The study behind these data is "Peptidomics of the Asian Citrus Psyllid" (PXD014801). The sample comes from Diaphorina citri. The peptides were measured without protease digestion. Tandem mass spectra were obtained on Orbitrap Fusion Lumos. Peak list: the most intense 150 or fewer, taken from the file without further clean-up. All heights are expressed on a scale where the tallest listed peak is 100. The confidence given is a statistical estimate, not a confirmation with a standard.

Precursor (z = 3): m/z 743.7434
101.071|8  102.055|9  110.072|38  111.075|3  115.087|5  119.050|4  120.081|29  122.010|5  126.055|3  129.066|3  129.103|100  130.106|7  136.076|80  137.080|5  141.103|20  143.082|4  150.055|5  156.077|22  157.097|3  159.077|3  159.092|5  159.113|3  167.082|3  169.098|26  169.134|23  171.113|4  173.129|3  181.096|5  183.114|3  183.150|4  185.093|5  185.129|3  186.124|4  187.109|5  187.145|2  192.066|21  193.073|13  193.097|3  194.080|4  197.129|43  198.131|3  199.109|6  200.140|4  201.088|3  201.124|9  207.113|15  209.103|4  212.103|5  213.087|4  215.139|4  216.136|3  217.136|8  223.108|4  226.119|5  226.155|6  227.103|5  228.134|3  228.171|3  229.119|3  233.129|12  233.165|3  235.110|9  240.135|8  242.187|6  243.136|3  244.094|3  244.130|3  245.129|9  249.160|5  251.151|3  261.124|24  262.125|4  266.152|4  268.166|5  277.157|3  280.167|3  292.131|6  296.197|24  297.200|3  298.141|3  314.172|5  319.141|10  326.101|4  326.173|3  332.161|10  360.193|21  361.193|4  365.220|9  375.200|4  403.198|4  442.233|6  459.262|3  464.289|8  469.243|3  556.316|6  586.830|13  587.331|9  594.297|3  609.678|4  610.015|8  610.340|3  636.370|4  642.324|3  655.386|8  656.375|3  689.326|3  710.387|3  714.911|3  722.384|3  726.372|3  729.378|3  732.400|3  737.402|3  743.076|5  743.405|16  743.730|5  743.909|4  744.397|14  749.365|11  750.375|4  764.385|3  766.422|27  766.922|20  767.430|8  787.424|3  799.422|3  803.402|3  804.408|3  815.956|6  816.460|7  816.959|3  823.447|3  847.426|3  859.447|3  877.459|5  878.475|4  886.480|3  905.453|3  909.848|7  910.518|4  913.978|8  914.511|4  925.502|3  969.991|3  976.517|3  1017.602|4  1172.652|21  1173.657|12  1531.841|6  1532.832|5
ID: YAPAPVVPYVPVVKPVAYYH, probability 99%
Modifications: none
Chemical formula: C112H161N23O25
Precursor error: +2.2 ppm
Matched intensity: 39%
Protein match: Extensin-1-like (LOC103511705, A0A1S3D574)
Protein's organism: Diaphorina citri
Observed mass: 2228.208 Da
Interpreted peaks: 110.072 (imm. H), 111.075 (imm. H isotope), 136.076 (imm. Y), 137.080 (imm. Y isotope), 156.077 (y1+), 207.113 (a2+), 235.110 (b2+), 240.135 (APA internal), 266.152 (PAP internal), 268.166 (APV internal), 296.197 (PVV internal), 297.200 (PVV internal isotope), 319.141 (y2+), 332.161 (b3+), 360.193 (VPY internal), 361.193 (VPY internal isotope), 365.220 (PAPV internal), 403.198 (b4+), 459.262 (VVPY internal), 464.289 (PAPVV internal), 556.316 (PVVPY internal), 586.830 (y10++), 587.331 (y10++ isotope), 594.297 (PVAYY internal), 636.370 (y11++), 655.386 (PVVPYV internal), 749.365 (y6+), 750.375 (y6+ isotope), 766.422 (y13++), 766.922 (y13++ isotope), 767.430 (y13++ 2nd isotope), 815.956 (y14++), 816.460 (y14++ isotope), 816.959 (y14++ 2nd isotope), 877.459 (y7+), 976.517 (y8+), 1172.652 (y10+), 1173.657 (y10+ isotope), 1531.841 (y13+), 1532.832 (y13+ isotope)